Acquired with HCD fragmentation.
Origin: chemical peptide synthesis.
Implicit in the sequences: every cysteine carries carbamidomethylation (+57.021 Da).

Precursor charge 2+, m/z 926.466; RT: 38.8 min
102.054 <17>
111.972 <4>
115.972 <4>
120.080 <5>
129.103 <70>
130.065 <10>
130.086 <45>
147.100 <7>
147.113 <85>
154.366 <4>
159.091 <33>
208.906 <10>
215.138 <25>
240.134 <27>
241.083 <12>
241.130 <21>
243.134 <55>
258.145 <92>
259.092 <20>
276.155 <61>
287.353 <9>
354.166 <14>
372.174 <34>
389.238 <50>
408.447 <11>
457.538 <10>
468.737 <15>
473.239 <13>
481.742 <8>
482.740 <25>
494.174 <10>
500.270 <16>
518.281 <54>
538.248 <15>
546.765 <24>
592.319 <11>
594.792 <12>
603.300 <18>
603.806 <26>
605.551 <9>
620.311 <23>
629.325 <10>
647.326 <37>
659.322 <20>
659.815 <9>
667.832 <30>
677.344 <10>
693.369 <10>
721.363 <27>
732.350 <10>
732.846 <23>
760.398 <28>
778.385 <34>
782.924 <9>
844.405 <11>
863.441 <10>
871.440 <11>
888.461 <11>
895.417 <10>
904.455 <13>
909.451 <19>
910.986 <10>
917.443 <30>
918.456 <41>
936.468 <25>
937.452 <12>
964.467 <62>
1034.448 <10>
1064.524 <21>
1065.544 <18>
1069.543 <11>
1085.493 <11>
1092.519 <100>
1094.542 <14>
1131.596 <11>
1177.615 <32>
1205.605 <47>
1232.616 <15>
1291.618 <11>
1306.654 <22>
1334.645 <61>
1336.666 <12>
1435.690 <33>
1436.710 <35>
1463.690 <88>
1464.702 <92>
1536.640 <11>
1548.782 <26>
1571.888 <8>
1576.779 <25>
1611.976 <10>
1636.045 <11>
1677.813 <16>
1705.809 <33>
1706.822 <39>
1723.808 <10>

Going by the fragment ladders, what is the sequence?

With a charge of 2+, the precursor at m/z 926.466 amounts to 1850.917 Da as a neutral molecule.

Beginning at water plus a proton (19.018), read the y ions from the C-terminus:
y1 147.113: +128.095 = K
y2 276.155: +129.042 = E
y3 389.238: +113.083 = L/I
y4 518.281: +129.043 = E
y5 647.326: +129.045 = E
y6 760.398: +113.072 = L/I
y7 888.461: +128.063 = Q
y? 1232.616: +344.155 = residues left unassigned
Delta mass, final y ion to intact peptide (MH+): 619.31 = residues left unassigned

b series, read from the N-terminus, beginning at a proton (1.007):
b? 473.239: +472.232 = residues left unassigned
b? 620.311: +147.072 = F
b? 721.363: +101.052 = T
b? 778.385: +57.022 = G
b? 964.467: +186.082 = W
b? 1092.519: +128.052 = Q
b? 1205.605: +113.086 = L/I
b? 1334.645: +129.040 = E
b? 1463.690: +129.045 = E
b? 1576.779: +113.089 = L/I
b? 1705.809: +129.030 = E
Taking water and the last b ion from MH+ leaves 128.11 = K

These singly charged ions give only part of the sequence: [gap 472.232]FTGWQLEELEK. L stands for leucine or isoleucine, which have the same mass.

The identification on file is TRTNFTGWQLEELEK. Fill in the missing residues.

472.232 Da is TRTN, whose residues add up to 472.239.
Peptide mass: 1850.916 Da (calculated).

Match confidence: 99%
Matched peaks: y(1) at 147.113, y(2) at 276.155, y(3) at 389.238, y(4) at 518.281, y(5) at 647.326, y(6) at 760.398, y(7) at 888.461, y(10) at 1232.616, b(4) at 473.239, b(5) at 620.311, b(6) at 721.363, b(7) at 778.385, b(8) at 964.467, b(8)(2+) at 482.740, b(9) at 1092.519, b(9)(2+) at 546.765, b(10) at 1205.605, b(10)(2+) at 603.300, b(11) at 1334.645, b(11)(2+) at 667.832, b(12) at 1463.690, b(12)(2+) at 732.350, b(13) at 1576.779, b(14) at 1705.809, y(1)-H2O at 129.103, y(1)-NH3 at 130.086, y(2)-H2O at 258.145, y(4)-H2O at 500.270, y(7)-NH3 at 871.440, b(2)-NH3 at 241.130, b(9)-NH3(2+) at 538.248, b(10)-NH3(2+) at 594.792, b(11)-NH3(2+) at 659.322, b(14)-H2O(2+) at 844.405, a(5) at 592.319, a(6) at 693.369, a(8) at 936.468, a(9) at 1064.524, a(10) at 1177.615, a(11) at 1306.654, a(12) at 1435.690, a(13) at 1548.782, a(14) at 1677.813, int. LE-CO at 215.138, int. EE-H2O at 241.083, int. LE at 243.134, int. EE at 259.092, int. LEE-H2O at 354.166, int. LEE at 372.174, imm(E) at 102.054, imm(F) at 120.080, imm(W) at 159.091, b(10)(2+) M+1 at 603.806, b(12) M+1 at 1464.702, b(14) M+1 at 1706.822